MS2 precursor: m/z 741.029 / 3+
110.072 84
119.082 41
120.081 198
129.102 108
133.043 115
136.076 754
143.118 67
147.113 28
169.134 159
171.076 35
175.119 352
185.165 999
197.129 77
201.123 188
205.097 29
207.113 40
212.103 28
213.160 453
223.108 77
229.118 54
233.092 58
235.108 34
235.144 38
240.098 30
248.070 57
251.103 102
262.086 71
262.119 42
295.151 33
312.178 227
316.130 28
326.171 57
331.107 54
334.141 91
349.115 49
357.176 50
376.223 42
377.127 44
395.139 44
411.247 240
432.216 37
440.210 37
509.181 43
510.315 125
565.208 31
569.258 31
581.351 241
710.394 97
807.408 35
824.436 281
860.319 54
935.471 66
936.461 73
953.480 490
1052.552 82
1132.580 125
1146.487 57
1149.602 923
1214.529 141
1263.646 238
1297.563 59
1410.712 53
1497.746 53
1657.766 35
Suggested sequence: LVYSTC(+57.02)SFNPVENEAVVHR
Certainty: very high
Could also be: -
PTMs: carbamidomethylation on C6
Chemical formula: C97H149N27O31S
Theoretical neutral mass: 2220.0634 Da
Explained intensity: 89%
Cleavages seen: 16 of 18
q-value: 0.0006
Measured neutral mass: 2220.065 Da
Order taken from the database: L1-V2, S4-T5
Marked peaks: 110.072 immonium H | 120.081 immonium F | 133.043 immonium C(cam) | 136.076 immonium Y | 169.134 internal-PV-CO | 175.119 y1 | 185.165 a2 | 197.129 internal-PV | 201.123 internal-VE-CO | 207.113 internal-SF-CO | 212.103 internal-NP | 213.160 b2 | 223.108 internal-YS-CO | 229.118 internal-VE | 233.092 internal-YS-H2O | 235.108 internal-SF | 248.070 internal-C(+57.02)S | 251.103 internal-YS | 262.086 internal-TC(+57.02) | 262.119 internal-FN | 295.151 y2-NH3 | 312.178 y2 | 326.171 internal-PVE | 331.107 internal-STC(+57.02)-H2O | 349.115 internal-STC(+57.02) | 376.223 b3 | 377.127 internal-C(+57.02)SF-H2O | 395.139 internal-C(+57.02)SF | 411.247 y3 | 509.181 internal-C(+57.02)SFN | 510.315 y4 | 569.258 internal-PVENE | 581.351 y5 | 710.394 y6 | 807.408 y7-NH3 | 824.436 y7 | 935.471 y8-H2O | 936.461 y8-NH3 | 953.480 y8 | 1052.552 y9 | 1132.580 y10-NH3 | 1149.602 y10 | 1263.646 y11 | 1410.712 y12 | 1497.746 y13 | 1657.766 y14

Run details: The study covers Spodoptera frugiperda and Trichoplusia ni. Sample conditions: strain: Sf21; material: cells; extract: tryptic peptides, high pH reversed-phase prefractionated; method: MaxQuant Andromeda peak list, HCD FTMS. The peptides result from digestion with trypsin. Fragments with a clear isotope pattern were recalculated as singly charged ions.